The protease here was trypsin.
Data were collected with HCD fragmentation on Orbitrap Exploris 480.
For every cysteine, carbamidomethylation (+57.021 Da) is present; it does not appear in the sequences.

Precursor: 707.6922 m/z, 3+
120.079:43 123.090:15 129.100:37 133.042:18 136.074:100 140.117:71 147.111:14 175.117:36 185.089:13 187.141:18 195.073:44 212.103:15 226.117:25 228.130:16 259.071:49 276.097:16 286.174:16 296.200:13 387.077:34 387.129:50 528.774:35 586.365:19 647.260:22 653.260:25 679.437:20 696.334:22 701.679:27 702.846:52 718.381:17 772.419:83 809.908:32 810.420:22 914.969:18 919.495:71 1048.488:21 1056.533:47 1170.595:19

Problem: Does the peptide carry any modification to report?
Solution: Modified: yes (oxidation on M2).

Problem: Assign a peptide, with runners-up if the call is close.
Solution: QM[Oxidation]QVTIAYNHFGEGLIQR
Confidence in the match: high

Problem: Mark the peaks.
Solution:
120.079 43 imm(F)
123.090 15 ?
129.100 37 ?
133.042 18 ?
136.074 100 imm(Y)
140.117 71 ?
147.111 14 ?
175.117 36 y1
185.089 13 ?
187.141 18 ?
195.073 44 ?
212.103 15 ?
226.117 25 ?
228.130 16 int QV
259.071 49 b2-NH3
276.097 16 b2
286.174 16 int TIA
296.200 13 ?
387.077 34 ?
387.129 50 b3-NH3
528.774 35 y9^2
586.365 19 y5
647.260 22 ?
653.260 25 ?
679.437 20 ?
696.334 22 ?
701.679 27 p-H2O^3
702.846 52 y12^2
718.381 17 ?
772.419 83 y7
809.908 32 y14^2
810.420 22 ?
914.969 18 y16-NH3^2
919.495 71 y8
1048.488 21 ?
1056.533 47 y9
1170.595 19 y10

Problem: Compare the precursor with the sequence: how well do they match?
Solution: From the calculated m/z, 707.6897, an error of +3.5 ppm follows.